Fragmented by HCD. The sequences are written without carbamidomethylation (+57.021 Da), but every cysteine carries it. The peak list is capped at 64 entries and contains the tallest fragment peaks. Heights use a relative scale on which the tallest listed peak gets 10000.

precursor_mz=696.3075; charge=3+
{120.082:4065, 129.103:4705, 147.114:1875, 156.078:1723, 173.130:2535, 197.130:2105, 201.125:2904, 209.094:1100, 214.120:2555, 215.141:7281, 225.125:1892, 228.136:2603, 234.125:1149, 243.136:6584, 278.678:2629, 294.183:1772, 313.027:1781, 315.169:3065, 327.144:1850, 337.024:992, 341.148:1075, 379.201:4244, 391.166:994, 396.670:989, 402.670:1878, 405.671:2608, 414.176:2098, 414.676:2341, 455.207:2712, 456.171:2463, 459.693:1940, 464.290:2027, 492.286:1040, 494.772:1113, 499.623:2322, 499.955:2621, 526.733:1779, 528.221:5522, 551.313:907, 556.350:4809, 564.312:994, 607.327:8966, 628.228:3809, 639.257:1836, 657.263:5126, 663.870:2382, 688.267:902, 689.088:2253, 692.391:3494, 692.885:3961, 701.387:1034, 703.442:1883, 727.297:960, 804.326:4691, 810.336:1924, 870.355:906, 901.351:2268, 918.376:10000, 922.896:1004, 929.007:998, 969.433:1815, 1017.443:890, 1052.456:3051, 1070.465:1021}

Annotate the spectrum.
| m/z | ion |
|---|---|
| 120.082 | imm. F |
| 156.078 | y1 |
| 173.130 | internal-VT-28 |
| 201.125 | internal-VT |
| 214.120 | internal-VN |
| 215.141 | a2 |
| 225.125 | b2-18 |
| 243.136 | b2 |
| 315.169 | internal-TVN |
| 327.144 | y3 |
| 341.148 | internal-PDQ |
| 391.166 | internal-NFE |
| 402.670 | y7(2+) |
| 414.176 | y4 |
| 459.693 | y8(2+) |
| 528.221 | y5 |
| 628.228 | internal-PDQDGD |
| 639.257 | y6-18 |
| 657.263 | y6 |
| 804.326 | y7 |
| 870.355 | b8 |
| 901.351 | y8-17 |
| 918.376 | y8 |
| 922.896 | y17(2+) |
| 969.433 | b9 |
| 1017.443 | y9 |
| 1052.456 | b10-18 |
| 1070.465 | b10 |

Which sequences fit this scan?
- ELPDQDGDVTVNFENSNGH [99%]

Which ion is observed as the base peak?
The peak at m/z 918.376 comes from y8, that is, the last 8 residues (NFENSNGH), charge 1+.